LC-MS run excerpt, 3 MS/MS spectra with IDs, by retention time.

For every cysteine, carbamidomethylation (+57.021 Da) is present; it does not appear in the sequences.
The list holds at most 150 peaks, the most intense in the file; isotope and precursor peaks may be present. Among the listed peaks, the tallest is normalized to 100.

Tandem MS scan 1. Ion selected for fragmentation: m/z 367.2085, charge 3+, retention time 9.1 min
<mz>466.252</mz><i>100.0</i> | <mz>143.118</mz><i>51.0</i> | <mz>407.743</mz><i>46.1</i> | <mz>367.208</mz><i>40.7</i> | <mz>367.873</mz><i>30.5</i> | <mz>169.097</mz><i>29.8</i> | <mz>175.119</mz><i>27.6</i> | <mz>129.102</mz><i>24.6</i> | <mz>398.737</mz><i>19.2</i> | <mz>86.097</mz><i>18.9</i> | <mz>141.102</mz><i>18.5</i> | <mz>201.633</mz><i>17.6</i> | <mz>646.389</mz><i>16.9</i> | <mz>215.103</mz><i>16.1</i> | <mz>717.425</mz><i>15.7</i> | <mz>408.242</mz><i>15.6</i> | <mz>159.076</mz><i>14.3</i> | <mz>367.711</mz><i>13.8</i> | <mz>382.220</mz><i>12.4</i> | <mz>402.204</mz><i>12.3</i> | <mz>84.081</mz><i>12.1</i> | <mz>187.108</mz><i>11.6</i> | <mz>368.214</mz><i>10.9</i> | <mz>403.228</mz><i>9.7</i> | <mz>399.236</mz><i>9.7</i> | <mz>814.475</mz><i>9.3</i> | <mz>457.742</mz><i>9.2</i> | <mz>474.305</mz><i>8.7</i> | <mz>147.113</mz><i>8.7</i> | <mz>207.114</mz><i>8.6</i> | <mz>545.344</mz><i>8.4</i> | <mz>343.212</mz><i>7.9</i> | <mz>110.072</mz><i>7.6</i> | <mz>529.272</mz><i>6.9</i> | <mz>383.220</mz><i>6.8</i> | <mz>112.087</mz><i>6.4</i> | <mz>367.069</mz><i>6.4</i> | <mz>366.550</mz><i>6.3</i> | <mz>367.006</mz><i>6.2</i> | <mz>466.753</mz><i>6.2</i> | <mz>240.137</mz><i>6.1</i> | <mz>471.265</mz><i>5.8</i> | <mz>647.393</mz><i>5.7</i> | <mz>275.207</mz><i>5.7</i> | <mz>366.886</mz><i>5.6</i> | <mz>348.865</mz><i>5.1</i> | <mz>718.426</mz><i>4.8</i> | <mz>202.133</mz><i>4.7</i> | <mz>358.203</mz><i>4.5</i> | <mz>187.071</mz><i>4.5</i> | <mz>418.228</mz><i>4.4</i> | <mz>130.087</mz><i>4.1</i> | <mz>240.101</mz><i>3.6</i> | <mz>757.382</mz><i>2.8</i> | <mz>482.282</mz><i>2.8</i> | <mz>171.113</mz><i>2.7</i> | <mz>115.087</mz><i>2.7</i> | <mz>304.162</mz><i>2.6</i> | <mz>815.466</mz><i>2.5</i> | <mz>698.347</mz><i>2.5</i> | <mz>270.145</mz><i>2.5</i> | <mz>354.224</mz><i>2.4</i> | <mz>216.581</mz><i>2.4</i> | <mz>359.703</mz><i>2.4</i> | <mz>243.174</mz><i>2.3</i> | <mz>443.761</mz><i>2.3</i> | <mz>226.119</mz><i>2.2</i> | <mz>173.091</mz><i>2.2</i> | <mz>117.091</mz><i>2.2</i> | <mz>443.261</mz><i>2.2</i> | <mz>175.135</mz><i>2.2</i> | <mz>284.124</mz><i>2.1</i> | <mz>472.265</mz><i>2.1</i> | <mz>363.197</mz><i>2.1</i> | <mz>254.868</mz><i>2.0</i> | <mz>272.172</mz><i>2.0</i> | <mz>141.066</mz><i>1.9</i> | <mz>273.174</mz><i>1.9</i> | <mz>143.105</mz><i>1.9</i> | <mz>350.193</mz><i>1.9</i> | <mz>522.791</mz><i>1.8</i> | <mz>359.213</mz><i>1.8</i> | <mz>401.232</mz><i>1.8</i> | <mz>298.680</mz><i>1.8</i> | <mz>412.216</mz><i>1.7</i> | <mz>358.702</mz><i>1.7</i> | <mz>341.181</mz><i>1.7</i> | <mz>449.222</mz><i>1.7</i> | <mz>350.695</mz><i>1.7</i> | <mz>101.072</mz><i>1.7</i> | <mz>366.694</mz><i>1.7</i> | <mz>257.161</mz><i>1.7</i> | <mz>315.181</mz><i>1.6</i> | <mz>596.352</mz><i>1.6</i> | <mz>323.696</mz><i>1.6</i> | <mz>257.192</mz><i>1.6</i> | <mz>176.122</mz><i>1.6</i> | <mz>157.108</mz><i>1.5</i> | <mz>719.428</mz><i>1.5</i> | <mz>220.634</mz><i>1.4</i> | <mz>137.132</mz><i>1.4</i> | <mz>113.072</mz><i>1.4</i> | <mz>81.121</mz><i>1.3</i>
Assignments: 147.113: y1 +K; 275.207: y2 +K; 474.305: y4 +AQ; 545.344: y5 +A; 646.389: y6 +T; 323.696: y6^2; 717.425: y7 +A; 359.213: y7^2; 814.475: y8 +P; 407.743: y8^2; 443.261: y9^2 +A; 215.103: b2 +VD; 129.102: y1-H2O; 130.087: y1-NH3; 315.181: y6-NH3^2; 398.737: y8-H2O^2; 187.108: a2; 367.208: parent^3; 270.145: int. PAT; 284.124: int. DAP; 341.181: int. APAT; 399.236: int. AAQK; 412.216: int. PATAA; 84.081: imm(K-NH3); 101.072: imm(Q); 408.242: y8^2 iso1; 443.761: y9^2 iso1; 647.393: y6 iso1; 718.426: y7 iso1; 719.428: y7 iso2
Leading candidate: VDAPATAAQKK [99%]
Chemical formula: C47H82N14O16 | Theoretical neutral mass: 1098.6033 Da | Share of listed intensity explained: 35% | Order taken from the database: V1-D2, A8-Q9

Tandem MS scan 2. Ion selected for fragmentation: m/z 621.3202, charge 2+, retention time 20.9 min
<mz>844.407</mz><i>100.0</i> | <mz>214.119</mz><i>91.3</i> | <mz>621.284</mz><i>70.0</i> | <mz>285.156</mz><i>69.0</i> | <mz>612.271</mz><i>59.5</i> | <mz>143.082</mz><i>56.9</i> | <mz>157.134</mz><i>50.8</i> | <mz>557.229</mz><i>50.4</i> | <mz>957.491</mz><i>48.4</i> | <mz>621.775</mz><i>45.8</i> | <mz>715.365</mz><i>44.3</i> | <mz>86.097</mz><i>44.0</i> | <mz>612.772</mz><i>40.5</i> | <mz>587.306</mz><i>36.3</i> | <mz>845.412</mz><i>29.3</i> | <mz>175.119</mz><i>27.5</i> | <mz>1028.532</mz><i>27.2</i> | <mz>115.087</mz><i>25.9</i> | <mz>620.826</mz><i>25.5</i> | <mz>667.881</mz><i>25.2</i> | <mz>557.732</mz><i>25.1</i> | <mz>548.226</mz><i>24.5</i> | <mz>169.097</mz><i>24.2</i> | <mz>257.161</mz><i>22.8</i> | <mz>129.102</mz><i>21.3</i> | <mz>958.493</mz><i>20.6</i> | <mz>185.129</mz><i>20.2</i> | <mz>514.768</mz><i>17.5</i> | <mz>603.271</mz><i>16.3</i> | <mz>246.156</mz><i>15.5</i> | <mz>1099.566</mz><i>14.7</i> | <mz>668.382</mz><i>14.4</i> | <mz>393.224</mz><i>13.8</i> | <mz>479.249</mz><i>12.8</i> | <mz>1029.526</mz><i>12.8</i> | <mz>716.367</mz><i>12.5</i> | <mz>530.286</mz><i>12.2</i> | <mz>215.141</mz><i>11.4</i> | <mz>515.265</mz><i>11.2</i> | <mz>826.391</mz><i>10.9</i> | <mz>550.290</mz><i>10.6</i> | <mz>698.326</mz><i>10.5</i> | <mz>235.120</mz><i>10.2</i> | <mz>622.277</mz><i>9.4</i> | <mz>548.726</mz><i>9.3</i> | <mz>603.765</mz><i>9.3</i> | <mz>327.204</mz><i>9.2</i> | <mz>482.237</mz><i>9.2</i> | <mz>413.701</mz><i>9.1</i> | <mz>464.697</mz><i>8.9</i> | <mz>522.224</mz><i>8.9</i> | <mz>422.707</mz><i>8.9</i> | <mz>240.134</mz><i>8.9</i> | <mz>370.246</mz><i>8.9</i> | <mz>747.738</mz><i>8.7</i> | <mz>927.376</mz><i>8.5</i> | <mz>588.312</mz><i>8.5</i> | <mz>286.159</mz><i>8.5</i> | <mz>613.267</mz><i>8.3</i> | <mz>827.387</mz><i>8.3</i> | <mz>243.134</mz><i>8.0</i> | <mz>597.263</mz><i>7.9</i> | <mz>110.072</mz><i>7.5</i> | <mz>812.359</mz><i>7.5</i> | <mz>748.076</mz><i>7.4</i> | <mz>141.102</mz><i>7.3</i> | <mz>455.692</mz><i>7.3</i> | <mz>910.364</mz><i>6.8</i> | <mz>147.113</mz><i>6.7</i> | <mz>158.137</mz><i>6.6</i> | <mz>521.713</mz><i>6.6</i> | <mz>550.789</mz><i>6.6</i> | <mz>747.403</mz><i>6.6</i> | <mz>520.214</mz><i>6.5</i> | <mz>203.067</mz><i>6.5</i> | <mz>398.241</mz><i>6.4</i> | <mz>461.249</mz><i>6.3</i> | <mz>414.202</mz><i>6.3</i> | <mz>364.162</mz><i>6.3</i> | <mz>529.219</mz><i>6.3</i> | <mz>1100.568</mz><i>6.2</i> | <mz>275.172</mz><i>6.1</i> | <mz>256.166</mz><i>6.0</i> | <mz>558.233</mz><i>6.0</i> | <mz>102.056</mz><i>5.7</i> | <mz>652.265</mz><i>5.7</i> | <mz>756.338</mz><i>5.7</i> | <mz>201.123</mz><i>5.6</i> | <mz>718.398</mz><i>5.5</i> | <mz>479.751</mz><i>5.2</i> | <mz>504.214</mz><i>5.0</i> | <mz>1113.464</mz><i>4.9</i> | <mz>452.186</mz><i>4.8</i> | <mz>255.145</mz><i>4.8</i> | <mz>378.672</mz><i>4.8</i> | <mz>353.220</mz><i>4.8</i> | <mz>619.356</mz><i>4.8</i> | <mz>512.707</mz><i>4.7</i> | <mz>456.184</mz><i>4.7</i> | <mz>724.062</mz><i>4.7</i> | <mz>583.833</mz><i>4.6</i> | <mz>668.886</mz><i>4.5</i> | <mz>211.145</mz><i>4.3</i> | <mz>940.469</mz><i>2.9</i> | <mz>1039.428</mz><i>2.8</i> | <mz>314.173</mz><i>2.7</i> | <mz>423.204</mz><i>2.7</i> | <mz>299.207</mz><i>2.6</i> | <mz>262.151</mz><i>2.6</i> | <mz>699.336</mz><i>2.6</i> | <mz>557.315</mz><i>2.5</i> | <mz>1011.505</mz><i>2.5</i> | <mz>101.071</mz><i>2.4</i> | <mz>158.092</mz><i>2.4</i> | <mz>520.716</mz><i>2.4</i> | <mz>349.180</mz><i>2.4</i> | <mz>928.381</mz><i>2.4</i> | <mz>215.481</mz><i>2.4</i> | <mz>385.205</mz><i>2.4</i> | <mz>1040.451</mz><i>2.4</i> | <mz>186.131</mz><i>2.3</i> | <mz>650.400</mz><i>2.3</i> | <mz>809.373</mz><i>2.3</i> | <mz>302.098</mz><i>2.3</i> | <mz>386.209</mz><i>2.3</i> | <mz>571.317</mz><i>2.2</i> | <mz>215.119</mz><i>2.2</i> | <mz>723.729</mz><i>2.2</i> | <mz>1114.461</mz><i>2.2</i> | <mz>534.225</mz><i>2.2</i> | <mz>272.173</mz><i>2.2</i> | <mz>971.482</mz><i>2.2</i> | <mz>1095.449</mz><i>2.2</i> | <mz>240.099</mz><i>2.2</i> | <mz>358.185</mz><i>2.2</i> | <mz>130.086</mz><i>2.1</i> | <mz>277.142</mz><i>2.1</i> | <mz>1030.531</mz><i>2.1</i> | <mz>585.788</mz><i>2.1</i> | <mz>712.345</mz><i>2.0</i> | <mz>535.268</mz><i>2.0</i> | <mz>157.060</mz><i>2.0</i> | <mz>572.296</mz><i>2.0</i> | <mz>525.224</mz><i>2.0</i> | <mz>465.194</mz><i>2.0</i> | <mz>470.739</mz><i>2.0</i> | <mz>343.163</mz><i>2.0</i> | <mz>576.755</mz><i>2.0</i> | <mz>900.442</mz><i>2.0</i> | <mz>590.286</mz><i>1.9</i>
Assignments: 175.119: y1 +R; 246.156: y2 +A; 393.224: y3 +F; 530.286: y4 +H; 587.306: y5 +G; 715.365: y6 +Q; 358.185: y6^2; 844.407: y7 +E; 422.707: y7^2; 957.491: y8 +I; 479.249: y8^2; 1028.532: y9 +A; 514.768: y9^2; 1099.566: y10 +A; 550.290: y10^2; 143.082: b2 +AA; 214.119: b3 +A; 285.156: b4 +A; 398.241: b5 +I; 158.092: y1-NH3; 826.391: y7-H2O; 413.701: y7-H2O^2; 940.469: y8-NH3; 470.739: y8-NH3^2; 1011.505: y9-NH3; 115.087: a2; 257.161: a4; 370.246: a5; 157.134: int. AI-CO; 185.129: int. AI; 215.141: int. IE-CO; 243.134: int. IE; 256.166: int. AAI; 314.173: int. AIE; 327.204: int. AAAI; 452.186: int. EQGH; 86.097: imm(L/I); 101.071: imm(Q); 102.056: imm(E); 110.072: imm(H); 158.137: int. AI-CO iso1; 186.131: int. AI iso1; 286.159: b4 iso1; 414.202: y7-H2O^2 iso1; 423.204: y7^2 iso1; 479.751: y8^2 iso1; 515.265: y9^2 iso1; 550.789: y10^2 iso1; 588.312: y5 iso1; 716.367: y6 iso1; 827.387: y7-H2O iso1; 845.412: y7 iso1; 958.493: y8 iso1; 1100.568: y10 iso1
Leading candidate: AAAAIEQGHFAR [99%]
Chemical formula: C54H84N18O16 | Theoretical neutral mass: 1240.6313 Da | Share of listed intensity explained: 55% | Order taken from the database: none

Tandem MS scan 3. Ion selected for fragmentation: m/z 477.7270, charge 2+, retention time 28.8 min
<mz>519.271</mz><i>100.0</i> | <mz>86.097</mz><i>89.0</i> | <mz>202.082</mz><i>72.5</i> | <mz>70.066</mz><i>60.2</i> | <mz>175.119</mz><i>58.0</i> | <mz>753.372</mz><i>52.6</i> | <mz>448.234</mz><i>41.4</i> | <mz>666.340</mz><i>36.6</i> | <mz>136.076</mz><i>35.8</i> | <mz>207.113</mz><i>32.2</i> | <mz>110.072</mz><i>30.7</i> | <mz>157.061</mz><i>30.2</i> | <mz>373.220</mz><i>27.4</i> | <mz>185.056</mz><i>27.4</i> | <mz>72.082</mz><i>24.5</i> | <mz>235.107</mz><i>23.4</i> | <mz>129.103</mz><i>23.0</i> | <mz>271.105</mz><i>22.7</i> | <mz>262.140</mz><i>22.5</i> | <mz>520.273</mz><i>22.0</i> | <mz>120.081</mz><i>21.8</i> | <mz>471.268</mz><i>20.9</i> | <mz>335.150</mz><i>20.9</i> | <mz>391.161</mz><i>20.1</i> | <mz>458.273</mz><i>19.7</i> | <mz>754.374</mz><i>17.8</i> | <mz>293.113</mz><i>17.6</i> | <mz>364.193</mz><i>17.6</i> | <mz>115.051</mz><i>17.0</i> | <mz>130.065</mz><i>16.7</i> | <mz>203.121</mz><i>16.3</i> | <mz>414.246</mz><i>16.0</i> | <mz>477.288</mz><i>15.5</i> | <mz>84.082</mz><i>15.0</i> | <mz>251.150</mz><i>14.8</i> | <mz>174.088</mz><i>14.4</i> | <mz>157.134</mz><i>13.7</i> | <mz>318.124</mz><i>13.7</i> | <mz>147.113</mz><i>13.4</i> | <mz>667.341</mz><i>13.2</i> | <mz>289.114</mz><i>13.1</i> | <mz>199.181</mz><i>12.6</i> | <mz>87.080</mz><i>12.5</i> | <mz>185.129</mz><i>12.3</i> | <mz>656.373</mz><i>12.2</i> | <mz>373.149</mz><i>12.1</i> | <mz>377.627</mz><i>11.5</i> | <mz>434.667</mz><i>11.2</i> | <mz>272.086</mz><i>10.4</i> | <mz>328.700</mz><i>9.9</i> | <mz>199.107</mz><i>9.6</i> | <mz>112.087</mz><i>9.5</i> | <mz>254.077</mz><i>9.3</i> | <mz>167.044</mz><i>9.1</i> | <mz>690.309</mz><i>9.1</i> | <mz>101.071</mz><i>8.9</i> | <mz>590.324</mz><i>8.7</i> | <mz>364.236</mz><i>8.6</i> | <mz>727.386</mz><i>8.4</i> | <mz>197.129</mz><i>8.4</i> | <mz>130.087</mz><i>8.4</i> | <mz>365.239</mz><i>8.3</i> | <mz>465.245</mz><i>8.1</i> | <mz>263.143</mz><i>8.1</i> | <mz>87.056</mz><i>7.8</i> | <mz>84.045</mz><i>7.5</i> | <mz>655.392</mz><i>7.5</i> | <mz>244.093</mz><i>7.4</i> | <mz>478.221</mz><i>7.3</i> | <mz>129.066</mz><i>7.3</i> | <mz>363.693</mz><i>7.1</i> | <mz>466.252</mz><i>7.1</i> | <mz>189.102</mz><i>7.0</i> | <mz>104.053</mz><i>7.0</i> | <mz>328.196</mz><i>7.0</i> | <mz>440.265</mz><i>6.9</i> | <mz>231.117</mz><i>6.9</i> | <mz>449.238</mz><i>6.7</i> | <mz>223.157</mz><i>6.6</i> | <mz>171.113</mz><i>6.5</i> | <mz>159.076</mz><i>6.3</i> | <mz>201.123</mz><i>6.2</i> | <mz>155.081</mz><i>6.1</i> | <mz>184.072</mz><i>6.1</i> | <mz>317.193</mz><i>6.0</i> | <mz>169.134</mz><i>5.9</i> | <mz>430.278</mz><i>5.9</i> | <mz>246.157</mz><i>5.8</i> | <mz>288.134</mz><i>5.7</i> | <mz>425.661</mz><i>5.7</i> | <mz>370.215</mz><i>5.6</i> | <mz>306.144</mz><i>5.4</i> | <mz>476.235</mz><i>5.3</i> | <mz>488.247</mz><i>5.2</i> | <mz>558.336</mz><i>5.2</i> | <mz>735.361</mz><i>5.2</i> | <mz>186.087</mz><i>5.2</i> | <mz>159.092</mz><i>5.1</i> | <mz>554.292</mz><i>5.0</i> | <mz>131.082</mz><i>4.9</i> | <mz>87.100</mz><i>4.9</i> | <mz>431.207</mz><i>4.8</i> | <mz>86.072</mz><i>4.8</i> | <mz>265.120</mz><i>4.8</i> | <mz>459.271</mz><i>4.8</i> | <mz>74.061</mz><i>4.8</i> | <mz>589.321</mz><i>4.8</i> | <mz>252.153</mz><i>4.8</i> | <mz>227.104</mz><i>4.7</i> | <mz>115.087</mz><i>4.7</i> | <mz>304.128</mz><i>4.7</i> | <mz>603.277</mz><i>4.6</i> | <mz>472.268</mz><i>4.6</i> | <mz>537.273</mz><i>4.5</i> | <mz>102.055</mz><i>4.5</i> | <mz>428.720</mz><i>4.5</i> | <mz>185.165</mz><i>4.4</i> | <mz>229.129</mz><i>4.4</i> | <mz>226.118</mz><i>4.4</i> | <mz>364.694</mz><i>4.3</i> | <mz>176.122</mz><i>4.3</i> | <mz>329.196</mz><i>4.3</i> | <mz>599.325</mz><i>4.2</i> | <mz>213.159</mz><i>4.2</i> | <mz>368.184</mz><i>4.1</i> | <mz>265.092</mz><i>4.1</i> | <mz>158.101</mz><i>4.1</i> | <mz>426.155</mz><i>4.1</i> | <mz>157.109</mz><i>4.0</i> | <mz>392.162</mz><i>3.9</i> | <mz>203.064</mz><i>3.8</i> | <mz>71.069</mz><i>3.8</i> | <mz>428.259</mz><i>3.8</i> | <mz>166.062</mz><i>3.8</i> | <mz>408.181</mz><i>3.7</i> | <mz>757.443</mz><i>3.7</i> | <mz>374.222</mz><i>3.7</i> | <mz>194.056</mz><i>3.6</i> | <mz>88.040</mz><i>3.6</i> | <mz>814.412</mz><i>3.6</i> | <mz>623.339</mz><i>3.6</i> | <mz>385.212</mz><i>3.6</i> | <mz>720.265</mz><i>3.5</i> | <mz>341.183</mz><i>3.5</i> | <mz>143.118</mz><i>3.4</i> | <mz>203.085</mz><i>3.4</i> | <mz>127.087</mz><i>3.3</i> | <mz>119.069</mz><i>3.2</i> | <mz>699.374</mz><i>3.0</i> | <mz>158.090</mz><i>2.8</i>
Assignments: 175.119: y1 +R; 335.150: y2 +C; 448.234: y3 +L; 519.271: y4 +A; 666.340: y5 +F; 753.372: y6 +S; 202.082: b2 +SN; 289.114: b3 +S; 157.109: y1-H2O; 158.090: y1-NH3; 318.124: y2-NH3; 431.207: y3-NH3; 735.361: y6-H2O; 368.184: y6-H2O^2; 184.072: b2-H2O; 185.056: b2-NH3; 271.105: b3-H2O; 272.086: b3-NH3; 603.277: b6-NH3; 174.088: a2; 288.134: int. SFA-H2O; 306.144: int. SFA; 86.097: imm(L/I); 87.056: imm(N); 112.087: imm(R-NH3); 120.081: imm(F); 87.100: imm(L/I) iso1; 176.122: y1 iso1; 203.085: b2 iso1; 449.238: y3 iso1; 520.273: y4 iso1; 667.341: y5 iso1; 754.374: y6 iso1
Leading candidate: SNSFALCR [99%]
Chemical formula: C39H63N13O13S | Theoretical neutral mass: 953.4389 Da | Share of listed intensity explained: 40% | Order taken from the database: S1-N2

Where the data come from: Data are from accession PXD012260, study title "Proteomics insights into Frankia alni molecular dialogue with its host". Organism(s): Frankia alni ACN14a. Experimental condition: strain: ACN14a. Peptides were produced with trypsin as the protease. Note that the instrument was Q Exactive.